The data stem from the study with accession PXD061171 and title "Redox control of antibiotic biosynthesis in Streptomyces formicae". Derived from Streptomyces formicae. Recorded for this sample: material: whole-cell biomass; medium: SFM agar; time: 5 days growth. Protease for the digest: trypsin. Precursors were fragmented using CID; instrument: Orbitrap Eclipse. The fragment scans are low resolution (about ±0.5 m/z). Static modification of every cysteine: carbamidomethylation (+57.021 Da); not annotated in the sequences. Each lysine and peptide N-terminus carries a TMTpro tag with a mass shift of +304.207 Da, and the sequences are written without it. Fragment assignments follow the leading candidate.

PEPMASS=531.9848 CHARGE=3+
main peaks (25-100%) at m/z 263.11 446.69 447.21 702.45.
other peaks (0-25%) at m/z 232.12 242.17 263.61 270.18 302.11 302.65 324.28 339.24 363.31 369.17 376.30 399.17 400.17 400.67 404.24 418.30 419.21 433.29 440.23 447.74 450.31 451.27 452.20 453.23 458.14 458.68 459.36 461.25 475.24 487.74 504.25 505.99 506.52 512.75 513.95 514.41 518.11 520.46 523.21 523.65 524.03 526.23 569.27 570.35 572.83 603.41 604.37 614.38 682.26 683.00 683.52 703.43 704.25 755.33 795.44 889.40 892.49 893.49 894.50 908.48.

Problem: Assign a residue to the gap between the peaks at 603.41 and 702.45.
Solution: It works out to 99.04, which fits valine (V) (residue mass 99.07).

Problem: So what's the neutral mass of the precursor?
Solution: First m/z − 1.00728, then × 3: 1592.933 Da.

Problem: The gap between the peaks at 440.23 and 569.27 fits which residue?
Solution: The gap is 129.04, which matches glutamate (E), residue mass 129.04.

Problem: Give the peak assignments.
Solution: [(369.17, "y3 +HGR"), (440.23, "y4 +A"), (569.27, "y5 +E"), (682.26, "y6 +L"), (795.44, "y7 +L"), (892.49, "y8 +P"), (447.21, "y8 2+"), (433.29, "b1 +Q"), (603.41, "b3 +LG"), (702.45, "b4 +V"), (570.35, "y5 iso1"), (703.43, "b4 iso1")]

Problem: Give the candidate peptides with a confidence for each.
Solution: {"QLGVPLLEAHGR": "99%"}

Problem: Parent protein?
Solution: HTH lysR-type domain-containing protein (KY5_2783c, A0A291Q7V7), residues 45 to 56.